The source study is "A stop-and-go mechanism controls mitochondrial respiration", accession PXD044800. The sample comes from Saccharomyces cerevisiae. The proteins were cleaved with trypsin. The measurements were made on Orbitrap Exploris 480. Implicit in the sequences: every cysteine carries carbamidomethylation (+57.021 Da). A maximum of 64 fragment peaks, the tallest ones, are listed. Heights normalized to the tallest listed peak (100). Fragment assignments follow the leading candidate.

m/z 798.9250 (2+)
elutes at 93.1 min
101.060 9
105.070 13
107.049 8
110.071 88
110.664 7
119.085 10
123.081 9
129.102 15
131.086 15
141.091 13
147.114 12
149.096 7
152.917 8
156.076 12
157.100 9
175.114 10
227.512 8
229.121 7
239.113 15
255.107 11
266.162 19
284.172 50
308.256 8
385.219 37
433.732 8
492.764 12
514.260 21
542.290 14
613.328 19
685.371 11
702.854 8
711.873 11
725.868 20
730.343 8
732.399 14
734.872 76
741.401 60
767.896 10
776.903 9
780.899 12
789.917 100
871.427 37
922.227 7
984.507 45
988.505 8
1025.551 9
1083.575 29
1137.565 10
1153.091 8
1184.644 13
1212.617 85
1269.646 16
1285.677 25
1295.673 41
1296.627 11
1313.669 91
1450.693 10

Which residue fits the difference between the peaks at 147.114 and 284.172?
Taking the difference yields 137.058, in agreement with histidine (H), residue mass 137.059.

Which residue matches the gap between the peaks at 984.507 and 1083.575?
Gap 99.068: valine (V), residue mass 99.068.

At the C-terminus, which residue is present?
Lysine (K)

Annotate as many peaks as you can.
110.071: immonium H
129.102: y1-H2O
147.114: y1
239.113: internal TH
255.107: b2-NH3
266.162: y2-H2O
284.172: y2
385.219: y3
492.764: b9^2
514.260: y4
542.290: b10^2
613.328: y5
685.371: b6
725.868: b13^2
732.399: y13-H2O^2
741.401: y13^2
789.917: prec-H2O^2
871.427: b8
984.507: b9
1025.551: y9
1083.575: b10
1212.617: b11
1285.677: a12
1295.673: b12-H2O
1296.627: b12-NH3
1313.669: b12

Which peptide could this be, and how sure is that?
  DRNSVIDAIVETHK	very likely, 90%

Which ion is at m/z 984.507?
m/z 984.507 represents b9, namely the first 9 residues (DRNSVIDAI), charge 1+.

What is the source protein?
ATP synthase subunit 5, mitochondrial (ATP5, P09457), residues 83 to 96.